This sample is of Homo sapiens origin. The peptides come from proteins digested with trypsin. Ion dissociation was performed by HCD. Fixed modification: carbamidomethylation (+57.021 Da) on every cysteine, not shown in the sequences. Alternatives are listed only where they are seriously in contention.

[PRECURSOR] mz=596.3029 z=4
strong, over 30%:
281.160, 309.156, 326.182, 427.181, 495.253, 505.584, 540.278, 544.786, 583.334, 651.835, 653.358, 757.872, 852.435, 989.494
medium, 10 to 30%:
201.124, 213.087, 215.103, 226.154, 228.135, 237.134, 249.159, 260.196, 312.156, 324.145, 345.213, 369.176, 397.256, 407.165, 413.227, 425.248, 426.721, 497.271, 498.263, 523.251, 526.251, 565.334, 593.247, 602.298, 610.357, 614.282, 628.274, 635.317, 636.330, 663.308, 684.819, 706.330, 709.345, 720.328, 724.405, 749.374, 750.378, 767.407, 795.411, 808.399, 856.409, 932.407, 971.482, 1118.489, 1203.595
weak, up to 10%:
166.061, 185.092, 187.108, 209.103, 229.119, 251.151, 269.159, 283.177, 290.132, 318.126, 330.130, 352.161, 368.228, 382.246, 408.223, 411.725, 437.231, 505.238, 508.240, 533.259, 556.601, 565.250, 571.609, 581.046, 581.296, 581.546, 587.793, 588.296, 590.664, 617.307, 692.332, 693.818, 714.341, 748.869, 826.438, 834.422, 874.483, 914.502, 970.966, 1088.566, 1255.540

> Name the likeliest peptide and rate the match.
[Carbamyl]-GPKVDINTPDVDVHGPDWHLK
Match confidence: secure

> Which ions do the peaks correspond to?
- int. PD-CO, 185.092
- int. VD-CO, 187.108
- int. DI-CO, 201.124
- int. PD, 213.087
- int. VD, 215.103
- int. PK, 226.154
- int. IN, 228.135
- int. DI, 229.119
- int. VH, 237.134
- int. HL, 251.151
- y2, 260.196
- b3-NH3, 309.156
- int. PDV, 312.156
- int. WH, 324.145
- b3, 326.182
- int. DVD, 330.130
- int. DVH, 352.161
- y3, 397.256
- int. HGPD, 407.165
- b4-NH3, 408.223
- b4, 425.248
- y7++, 426.721
- int. PDVD, 427.181
- int. WHL, 437.231
- y8++, 495.253
- y13+++, 505.584
- b5-NH3, 523.251
- int. PDVDV, 526.251
- b5, 540.278
- y9++, 544.786
- b11-H2O++, 581.296
- y4, 583.334
- y10++, 602.298
- b6-NH3, 636.330
- y11++, 651.835
- b6, 653.358
- int. PDVDVH, 663.308
- y12++, 709.345
- y13-H2O++, 748.869
- y13-H2O++ iso1, 749.374
- b7-NH3, 750.378
- y13++, 757.872
- b7, 767.407
- y6, 795.411
- y14++, 808.399
- y7-H2O, 834.422
- y7, 852.435
- y15-H2O++, 856.409
- y17-NH3++, 970.966
- y8-H2O, 971.482
- y8, 989.494
- y9, 1088.566
- y10, 1203.595

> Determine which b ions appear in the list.
b3, b4, b5, b6 and b7.

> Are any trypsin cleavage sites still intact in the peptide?
1 (after K3).